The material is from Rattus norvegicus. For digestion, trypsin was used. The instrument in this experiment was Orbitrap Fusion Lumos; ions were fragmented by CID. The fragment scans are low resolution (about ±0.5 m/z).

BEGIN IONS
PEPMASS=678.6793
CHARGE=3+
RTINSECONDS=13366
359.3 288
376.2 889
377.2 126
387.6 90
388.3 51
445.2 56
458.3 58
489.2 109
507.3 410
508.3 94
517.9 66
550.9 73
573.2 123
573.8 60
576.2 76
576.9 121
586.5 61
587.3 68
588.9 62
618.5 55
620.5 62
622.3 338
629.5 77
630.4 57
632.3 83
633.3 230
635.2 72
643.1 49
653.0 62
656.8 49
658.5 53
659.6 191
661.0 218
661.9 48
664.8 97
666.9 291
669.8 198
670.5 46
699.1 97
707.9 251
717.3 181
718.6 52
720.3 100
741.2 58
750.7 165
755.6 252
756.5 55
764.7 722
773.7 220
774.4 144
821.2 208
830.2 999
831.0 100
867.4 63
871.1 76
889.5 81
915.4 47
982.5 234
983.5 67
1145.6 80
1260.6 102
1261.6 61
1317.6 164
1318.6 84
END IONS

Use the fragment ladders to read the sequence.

Precursor m/z 678.6793 at 3+ works out to 2033.016 Da neutral mass.

y series | from C-terminus | start H2O + H+ (19.018):
y1 376.2: +357.2 = K(+229.16)
y2 507.3: +131.1 = M
y3 620.5: +113.2 = L/I
y4 717.3: +96.8 = P
y5 774.4: +57.1 = G
y6 889.5: +115.1 = D
Remainder from the last y ion to MH+: 1144.5 = an unread stretch

Beginning at a proton (1.007), read the b ions from the N-terminus:
b? 720.3: +719.3 = an unread stretch
b? 867.4: +147.1 = F
b? 982.5: +115.1 = D
b? 1145.6: +163.1 = Y
b? 1260.6: +115.0 = D
b? 1317.6: +57.0 = G

Partial sequence: (719.3 Da)FDYDGPLMK[TMT6plex]. L = Leu or Ile.

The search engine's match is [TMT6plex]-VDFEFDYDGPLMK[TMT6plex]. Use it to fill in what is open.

719.3 Da is [TMT6plex]-VDFE, whose residues add up to 719.369.
The whole peptide comes to 2033.022 Da, against 2033.016 measured.

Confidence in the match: 99%
Annotated peaks:
b12(2+)	830.2
y1	376.2
b11(2+)	764.7
y2	507.3
y4(2+) or y1-NH3	359.3
b11-H2O(2+)	755.6
b10(2+)	707.9
b6	982.5
b9(2+)	659.6
y4	717.3
b9	1317.6
y5	774.4
y1 iso1	377.2
b7(2+)	573.2
y2-H2O	489.2
b8	1260.6
b4	720.3
b10-H2O(2+)	699.1
y2 iso1	508.3
y5(2+)	387.6
b9 iso1	1318.6
y6	889.5
b7	1145.6
b6 iso1	983.5
y7-H2O(2+)	517.9
b5	867.4
y3	620.5
b8 iso1	1261.6
y6(2+)	445.2